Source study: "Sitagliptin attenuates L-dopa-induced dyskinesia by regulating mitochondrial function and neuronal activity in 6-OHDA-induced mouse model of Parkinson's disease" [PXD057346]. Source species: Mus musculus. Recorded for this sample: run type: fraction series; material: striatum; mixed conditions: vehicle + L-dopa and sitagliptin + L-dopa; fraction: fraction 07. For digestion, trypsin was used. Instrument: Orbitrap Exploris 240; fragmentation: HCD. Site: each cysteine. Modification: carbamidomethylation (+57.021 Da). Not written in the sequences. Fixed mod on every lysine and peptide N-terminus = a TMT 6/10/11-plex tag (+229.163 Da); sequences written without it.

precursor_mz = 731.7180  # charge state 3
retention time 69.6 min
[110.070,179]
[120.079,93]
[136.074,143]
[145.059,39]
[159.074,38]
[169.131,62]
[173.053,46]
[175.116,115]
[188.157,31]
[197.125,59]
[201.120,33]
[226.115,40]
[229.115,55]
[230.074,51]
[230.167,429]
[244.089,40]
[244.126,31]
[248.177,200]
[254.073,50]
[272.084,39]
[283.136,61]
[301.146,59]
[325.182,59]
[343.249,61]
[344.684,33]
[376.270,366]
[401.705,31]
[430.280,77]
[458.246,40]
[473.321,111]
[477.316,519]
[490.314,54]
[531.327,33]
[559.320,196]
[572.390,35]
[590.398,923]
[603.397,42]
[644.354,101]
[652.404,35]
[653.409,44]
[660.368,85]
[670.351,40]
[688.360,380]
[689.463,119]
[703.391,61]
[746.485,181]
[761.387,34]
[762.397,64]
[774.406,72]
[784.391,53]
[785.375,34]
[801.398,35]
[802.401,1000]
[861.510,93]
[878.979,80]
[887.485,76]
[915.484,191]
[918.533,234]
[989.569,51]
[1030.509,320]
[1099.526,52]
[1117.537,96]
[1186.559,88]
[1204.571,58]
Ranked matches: {"LSEENIDSSAGN[Deamidated]GVLTK": 0.99}
Molecular formula: C87[13C]8H159N21[15N]2O35
Monoisotopic mass: 2192.1578 Da
Precursor mass error: -11.7 ppm
Bond coverage: 16 of 16
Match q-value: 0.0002
From protein: RAB11-binding protein RELCH (Relch, Q148V7)
Species: Mus musculus
Precursor neutral mass: 2192.132 Da
Residues whose order the peaks leave open: none
Peak identities: 376.270 is y1+; 477.316 is y2+; 590.398 is y3+; 689.463 is y4+; 746.485 is y5+; 861.510 is y6+; 918.533 is y7+; 989.569 is y8+; 343.249 is b1+; 430.280 is b2+; 559.320 is b3+; 688.360 is b4+; 802.401 is b5+; 915.484 is b6+; 1030.509 is b7+; 1117.537 is b8+; 1204.571 is b9+; 572.390 is y3-H2O+; 670.351 is b4-H2O+; 784.391 is b5-H2O+; 785.375 is b5-NH3+; 1099.526 is b8-H2O+; 1186.559 is b9-H2O+; 531.327 is a3+; 660.368 is a4+; 774.406 is a5+; 887.485 is a6+; 145.059 is int GN[Deamidated]-CO; 159.074 is int SA; 173.053 is int GN[Deamidated]; 201.120 is int ID-CO; 229.115 is int ID; 230.074 is int GN[Deamidated]G; 244.089 is int EN; 230.167 is whole tag